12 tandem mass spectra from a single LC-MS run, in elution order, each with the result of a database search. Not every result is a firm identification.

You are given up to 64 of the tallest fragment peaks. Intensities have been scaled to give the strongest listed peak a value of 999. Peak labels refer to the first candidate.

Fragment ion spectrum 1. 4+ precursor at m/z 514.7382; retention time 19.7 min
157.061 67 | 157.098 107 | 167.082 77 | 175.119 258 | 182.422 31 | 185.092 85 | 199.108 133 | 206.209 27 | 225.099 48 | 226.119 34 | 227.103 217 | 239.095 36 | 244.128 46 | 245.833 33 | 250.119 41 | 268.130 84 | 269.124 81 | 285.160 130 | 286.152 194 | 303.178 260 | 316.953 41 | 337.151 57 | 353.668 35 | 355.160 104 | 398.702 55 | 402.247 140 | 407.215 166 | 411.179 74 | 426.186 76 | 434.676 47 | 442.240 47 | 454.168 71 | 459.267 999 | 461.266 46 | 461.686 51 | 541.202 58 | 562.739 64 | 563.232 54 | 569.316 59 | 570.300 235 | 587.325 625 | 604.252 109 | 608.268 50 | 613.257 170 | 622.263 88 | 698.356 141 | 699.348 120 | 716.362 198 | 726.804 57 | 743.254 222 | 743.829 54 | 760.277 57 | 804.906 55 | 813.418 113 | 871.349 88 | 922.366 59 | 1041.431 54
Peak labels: 175.119 (y1) | 303.178 (y2) | 402.247 (y3) | 459.267 (y4) | 587.325 (y5) | 716.362 (y6) | 813.418 (y7) | 407.215 (y7 2+) | 454.168 (b4) | 541.202 (b5) | 743.254 (b7) | 871.349 (b8) | 622.263 (b12 2+) | 286.152 (y2-NH3) | 442.240 (y4-NH3) | 570.300 (y5-NH3) | 698.356 (y6-H2O) | 699.348 (y6-NH3) | 398.702 (y7-NH3 2+) | 562.739 (b11-H2O 2+) | 563.232 (b11-NH3 2+) | 613.257 (b12-H2O 2+) | 726.804 (b14-NH3 2+) | 157.098 (int. GV) | 167.082 (int. SP-H2O) | 185.092 (int. SP) | 199.108 (int. TP) | 225.099 (int. HS) | 227.103 (int. PE) | 244.128 (int. DK) | 337.151 (int. PEQ-H2O) | 355.160 (int. PEQ)
Potential peptides:
  (+57.02)-GSDHSSDKSPSTPEQGVQR - fair

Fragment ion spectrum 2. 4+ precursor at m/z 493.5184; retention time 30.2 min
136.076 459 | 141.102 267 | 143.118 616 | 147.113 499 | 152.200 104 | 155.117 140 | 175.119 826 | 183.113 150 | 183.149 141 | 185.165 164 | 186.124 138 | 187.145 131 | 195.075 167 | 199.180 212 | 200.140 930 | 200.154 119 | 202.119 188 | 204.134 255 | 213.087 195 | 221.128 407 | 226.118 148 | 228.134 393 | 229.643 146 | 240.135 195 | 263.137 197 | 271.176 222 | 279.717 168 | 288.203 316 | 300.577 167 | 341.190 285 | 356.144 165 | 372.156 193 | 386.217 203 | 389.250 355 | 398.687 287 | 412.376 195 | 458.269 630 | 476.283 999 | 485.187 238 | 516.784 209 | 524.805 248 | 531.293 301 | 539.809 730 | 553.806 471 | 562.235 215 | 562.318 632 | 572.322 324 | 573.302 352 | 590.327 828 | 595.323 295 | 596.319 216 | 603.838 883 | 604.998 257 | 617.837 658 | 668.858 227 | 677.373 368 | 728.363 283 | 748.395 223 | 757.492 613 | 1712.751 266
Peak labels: 175.119 (y1) | 288.203 (y2) | 389.250 (y3) | 476.283 (y4) | 590.327 (y5) | 604.998 (y15 3+) | 386.217 (b3) | 553.806 (b9 2+) | 617.837 (b10 2+) | 748.395 (b12 2+) | 271.176 (y2-NH3) | 186.124 (y3-H2O 2+) | 458.269 (y4-H2O) | 229.643 (y4-H2O 2+) | 572.322 (y5-H2O) | 573.302 (y5-NH3) | 202.119 (a2)
Potential peptides:
  (+57.02)-TARPPLREQQFNSTIR - good
Mods: carbamidomethylation on the N-terminus

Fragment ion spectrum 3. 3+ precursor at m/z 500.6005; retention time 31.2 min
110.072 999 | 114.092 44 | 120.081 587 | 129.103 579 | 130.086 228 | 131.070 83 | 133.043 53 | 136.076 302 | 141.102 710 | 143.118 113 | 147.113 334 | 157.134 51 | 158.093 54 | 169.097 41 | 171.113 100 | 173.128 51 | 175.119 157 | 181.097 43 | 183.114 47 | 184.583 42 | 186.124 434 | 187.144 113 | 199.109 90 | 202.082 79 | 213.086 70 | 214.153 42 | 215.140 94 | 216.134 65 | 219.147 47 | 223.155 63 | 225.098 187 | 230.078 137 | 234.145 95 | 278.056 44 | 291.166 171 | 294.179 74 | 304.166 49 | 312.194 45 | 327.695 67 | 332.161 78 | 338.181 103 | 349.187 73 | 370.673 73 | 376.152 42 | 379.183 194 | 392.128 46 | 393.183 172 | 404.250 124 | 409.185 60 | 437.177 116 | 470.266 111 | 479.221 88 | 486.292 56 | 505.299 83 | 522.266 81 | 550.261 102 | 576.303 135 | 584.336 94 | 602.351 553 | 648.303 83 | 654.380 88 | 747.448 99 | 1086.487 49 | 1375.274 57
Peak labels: 147.113 (y1) | 234.145 (y2) | 291.166 (y3) | 404.250 (y4) | 505.299 (y5) | 602.351 (y6) | 470.266 (y9 2+) | 576.303 (y11 2+) | 186.124 (b1) | 349.187 (b2) | 648.303 (b5) | 393.183 (b6 2+) | 129.103 (y1-H2O) | 130.086 (y1-NH3) | 216.134 (y2-H2O) | 584.336 (y6-H2O) | 332.161 (b2-NH3) | 143.118 (int. LG-CO) | 171.113 (int. LG) | 181.097 (int. PT-H2O) | 187.144 (int. TL-CO) | 199.109 (int. PT) | 213.086 (int. PD) | 215.140 (int. TL) | 225.098 (int. SH) | 294.179 (int. LPT-H2O) | 312.194 (int. LPT) | 338.181 (int. SHL) | 376.152 (int. YPD) | 437.177 (int. PDSH) | 550.261 (int. PDSHL) | 110.072 (H immonium) | 136.076 (Y immonium)
Potential peptides:
  (+57.02)-KYPDSHLPTLGSK - fair
  K(+57.02)YPDSHLPTLGSK - speculative
The site of the modification is ambiguous.

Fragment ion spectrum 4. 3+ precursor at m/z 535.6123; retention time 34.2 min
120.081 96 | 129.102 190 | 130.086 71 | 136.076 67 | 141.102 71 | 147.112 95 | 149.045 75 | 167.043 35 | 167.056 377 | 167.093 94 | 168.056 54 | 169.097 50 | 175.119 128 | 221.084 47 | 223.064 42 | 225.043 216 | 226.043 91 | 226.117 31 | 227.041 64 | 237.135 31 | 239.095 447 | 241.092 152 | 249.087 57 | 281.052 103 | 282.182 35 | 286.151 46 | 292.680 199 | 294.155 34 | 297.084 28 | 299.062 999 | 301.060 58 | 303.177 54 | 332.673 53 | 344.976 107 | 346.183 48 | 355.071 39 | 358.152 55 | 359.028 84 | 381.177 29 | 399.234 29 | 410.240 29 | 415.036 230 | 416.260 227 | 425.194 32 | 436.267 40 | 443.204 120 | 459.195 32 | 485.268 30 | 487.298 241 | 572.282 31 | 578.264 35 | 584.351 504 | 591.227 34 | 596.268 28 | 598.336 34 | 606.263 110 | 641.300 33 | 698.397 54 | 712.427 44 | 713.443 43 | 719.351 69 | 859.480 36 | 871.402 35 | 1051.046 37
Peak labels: 175.119 (y1) | 303.177 (y2) | 416.260 (y3) | 487.298 (y4) | 584.351 (y5) | 292.680 (y5 2+) | 698.397 (y6) | 443.204 (b3) | 606.263 (b4) | 719.351 (b5) | 286.151 (y2-NH3) | 399.234 (y3-NH3) | 425.194 (b3-H2O) | 282.182 (int. PAL) | 410.240 (int. PALQ) | 120.081 (F immonium) | 136.076 (Y immonium)
Potential peptides:
  (+57.02)-FTHYLSTNPALQR - tentative
  FTH(+57.02)YLSTNPALQR - speculative
The site of the modification is ambiguous.

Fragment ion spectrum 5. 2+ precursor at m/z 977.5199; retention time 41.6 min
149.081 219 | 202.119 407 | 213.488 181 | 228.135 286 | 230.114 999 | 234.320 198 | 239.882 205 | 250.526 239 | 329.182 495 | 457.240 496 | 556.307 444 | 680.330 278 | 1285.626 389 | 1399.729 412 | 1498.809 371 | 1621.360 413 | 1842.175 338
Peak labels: 1285.626 (y12) | 230.114 (b2) | 329.182 (b3) | 457.240 (b4) | 556.307 (b5) | 202.119 (a2) | 228.135 (int. VQ)
Potential peptides:
  (+57.02)-TAVQVLSSGEVHDIVSQK - tentative

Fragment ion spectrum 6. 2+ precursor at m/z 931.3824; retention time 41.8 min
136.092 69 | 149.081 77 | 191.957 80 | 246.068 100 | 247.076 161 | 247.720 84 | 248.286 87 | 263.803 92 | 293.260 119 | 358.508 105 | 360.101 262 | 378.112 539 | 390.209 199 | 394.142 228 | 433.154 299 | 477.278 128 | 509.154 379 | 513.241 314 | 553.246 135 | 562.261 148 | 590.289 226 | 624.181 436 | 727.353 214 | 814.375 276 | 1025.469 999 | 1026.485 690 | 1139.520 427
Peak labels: 390.209 (y3) | 590.289 (y5) | 727.353 (y6) | 814.375 (y7) | 1025.469 (y9) | 513.241 (y9 2+) | 1139.520 (y10) | 378.112 (b3) | 509.154 (b4) | 624.181 (b5) | 360.101 (b3-H2O) | 247.076 (int. MD) | 394.142 (int. FMD)
Potential peptides:
  C(+39.99)SFMDVNPNSHAEQSR - fair

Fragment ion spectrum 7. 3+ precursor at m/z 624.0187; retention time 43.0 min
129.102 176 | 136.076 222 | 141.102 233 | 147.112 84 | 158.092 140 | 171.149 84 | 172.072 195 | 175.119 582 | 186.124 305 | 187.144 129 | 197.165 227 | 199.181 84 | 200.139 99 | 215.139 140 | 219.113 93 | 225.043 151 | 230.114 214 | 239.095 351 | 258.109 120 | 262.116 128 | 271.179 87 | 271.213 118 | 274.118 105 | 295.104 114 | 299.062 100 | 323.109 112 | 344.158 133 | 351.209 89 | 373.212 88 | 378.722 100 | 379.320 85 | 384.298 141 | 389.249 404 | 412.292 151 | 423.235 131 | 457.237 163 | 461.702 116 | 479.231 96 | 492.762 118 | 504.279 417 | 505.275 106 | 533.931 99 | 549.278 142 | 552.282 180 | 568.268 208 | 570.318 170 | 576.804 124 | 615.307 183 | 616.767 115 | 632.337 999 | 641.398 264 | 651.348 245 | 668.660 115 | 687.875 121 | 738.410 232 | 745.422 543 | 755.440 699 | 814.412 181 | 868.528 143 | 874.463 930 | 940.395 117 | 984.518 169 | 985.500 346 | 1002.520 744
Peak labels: 175.119 (y1) | 389.249 (y3) | 504.279 (y4) | 632.337 (y5) | 745.422 (y6) | 373.212 (y6 2+) | 874.463 (y7) | 1002.520 (y8) | 186.124 (b1) | 412.292 (b3) | 641.398 (b5) | 755.440 (b6) | 868.528 (b7) | 158.092 (y1-NH3) | 271.179 (y2-NH3) | 615.307 (y5-NH3) | 984.518 (y8-H2O) | 985.500 (y8-NH3) | 492.762 (y8-H2O 2+) | 141.102 (b2-H2O 2+) | 738.410 (b6-NH3) | 271.213 (a2) | 384.298 (a3) | 187.144 (int. LT-CO) | 215.139 (int. LT) | 230.114 (int. TQ) | 258.109 (int. QE) | 344.158 (int. TQN) | 457.237 (int. LTQN)
Potential peptides:
  (+57.02)-KILTQNIQEIQDTIR - fair
  K(+57.02)ILTQNIQEIQDTIR - speculative
The site of the modification is ambiguous.

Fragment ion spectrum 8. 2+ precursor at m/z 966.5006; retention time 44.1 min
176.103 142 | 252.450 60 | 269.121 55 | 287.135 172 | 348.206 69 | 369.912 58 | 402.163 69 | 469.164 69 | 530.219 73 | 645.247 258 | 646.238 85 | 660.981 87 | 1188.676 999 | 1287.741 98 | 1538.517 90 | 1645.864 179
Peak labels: 1188.676 (y11) | 1287.741 (y12) | 1645.864 (y15) | 287.135 (b2) | 402.163 (b3) | 530.219 (b4) | 645.247 (b5) | 269.121 (b2-H2O)
Potential peptides:
  (+57.02)-TQDQDVPVTGYGQVVLR - speculative

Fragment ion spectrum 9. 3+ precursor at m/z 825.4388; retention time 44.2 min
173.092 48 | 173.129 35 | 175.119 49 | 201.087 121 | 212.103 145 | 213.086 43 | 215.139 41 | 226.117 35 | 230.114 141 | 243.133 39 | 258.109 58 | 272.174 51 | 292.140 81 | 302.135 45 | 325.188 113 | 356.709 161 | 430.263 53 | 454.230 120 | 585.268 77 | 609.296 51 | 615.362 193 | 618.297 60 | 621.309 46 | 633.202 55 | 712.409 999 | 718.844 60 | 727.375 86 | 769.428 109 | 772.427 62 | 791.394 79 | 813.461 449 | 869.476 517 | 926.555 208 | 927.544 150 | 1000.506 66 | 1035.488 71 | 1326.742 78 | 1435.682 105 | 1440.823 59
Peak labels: 175.119 (y1) | 615.362 (y6) | 712.409 (y7) | 356.709 (y7 2+) | 813.461 (y8) | 1326.742 (y13) | 201.087 (b2) | 302.135 (b3) | 1035.488 (b9) | 1435.682 (b13) | 609.296 (b11-H2O 2+) | 173.092 (a2) | 212.103 (int. TQ-H2O) | 215.139 (int. LT) | 226.117 (int. QP) | 230.114 (int. TQ) | 243.133 (int. EL) | 292.140 (int. PH(+57.02))
Potential peptides:
  AETQSQPH(+57.02)VLSAELLTPGVQGVR - fair

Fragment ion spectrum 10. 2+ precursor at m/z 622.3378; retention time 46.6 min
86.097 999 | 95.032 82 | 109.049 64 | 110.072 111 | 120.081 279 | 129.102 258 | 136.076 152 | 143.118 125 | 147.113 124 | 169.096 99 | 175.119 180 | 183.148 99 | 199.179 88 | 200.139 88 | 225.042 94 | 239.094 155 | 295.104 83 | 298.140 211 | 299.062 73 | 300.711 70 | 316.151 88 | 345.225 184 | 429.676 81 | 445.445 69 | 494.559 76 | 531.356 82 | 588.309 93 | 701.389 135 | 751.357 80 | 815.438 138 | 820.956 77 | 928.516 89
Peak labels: 175.119 (y1) | 345.225 (y3) | 588.309 (y5) | 701.389 (y6) | 815.438 (y7) | 928.516 (y8) | 316.151 (b3) | 298.140 (b3-H2O) | 86.097 (L/I immonium)
Potential peptides:
  DSLINLQN(+0.98)GIR - firm
Mods: deamidation on N8
Taxon: Mus musculus

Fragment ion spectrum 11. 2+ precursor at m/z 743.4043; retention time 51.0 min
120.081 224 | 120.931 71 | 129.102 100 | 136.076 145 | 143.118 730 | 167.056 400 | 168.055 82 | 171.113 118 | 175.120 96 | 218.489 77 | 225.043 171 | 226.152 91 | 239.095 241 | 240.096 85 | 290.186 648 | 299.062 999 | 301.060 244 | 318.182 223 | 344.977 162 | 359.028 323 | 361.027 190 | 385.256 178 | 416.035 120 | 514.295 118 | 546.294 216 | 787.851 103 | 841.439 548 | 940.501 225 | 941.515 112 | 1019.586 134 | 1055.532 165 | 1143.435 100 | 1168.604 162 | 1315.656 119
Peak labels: 175.120 (y1) | 385.256 (y3) | 514.295 (y4) | 841.439 (y7) | 940.501 (y8) | 1055.532 (y9) | 1168.604 (y10) | 171.113 (b1) | 318.182 (b2) | 546.294 (b4) | 143.118 (a1) | 290.186 (a2) | 120.081 (F immonium)
Potential peptides:
  (+57.02)-LFLDVPTEEPLR - good
Mods: carbamidomethylation on the N-terminus
Taxon: Mus musculus

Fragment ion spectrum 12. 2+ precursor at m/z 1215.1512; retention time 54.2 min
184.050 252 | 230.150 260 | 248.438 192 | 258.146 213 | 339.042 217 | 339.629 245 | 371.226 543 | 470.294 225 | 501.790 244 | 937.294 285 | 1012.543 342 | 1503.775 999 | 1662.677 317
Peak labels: 1012.543 (y10) | 1503.775 (y15) | 258.146 (b2) | 371.226 (b3) | 470.294 (b4) | 230.150 (a2)
Potential peptides:
  (+57.02)-SLLVLDEVPPAPEPPTSISPASR - speculative

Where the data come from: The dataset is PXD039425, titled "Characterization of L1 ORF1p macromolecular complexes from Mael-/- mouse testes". Species of origin: Mus musculus. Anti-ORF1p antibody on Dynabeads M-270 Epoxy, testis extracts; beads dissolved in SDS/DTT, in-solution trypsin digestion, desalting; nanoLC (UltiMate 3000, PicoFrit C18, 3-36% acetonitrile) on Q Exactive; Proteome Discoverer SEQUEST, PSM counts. Experimental condition: strain: C57BL/6; material: testis extract; genotype: Mael knockout; time: 3 months of age; treatment: anti-ORF1p immunoprecipitation; extract: 300 mM KCl wash; rnase treatment: none. Digestion protease: trypsin. These are HCD spectra acquired on Q Exactive.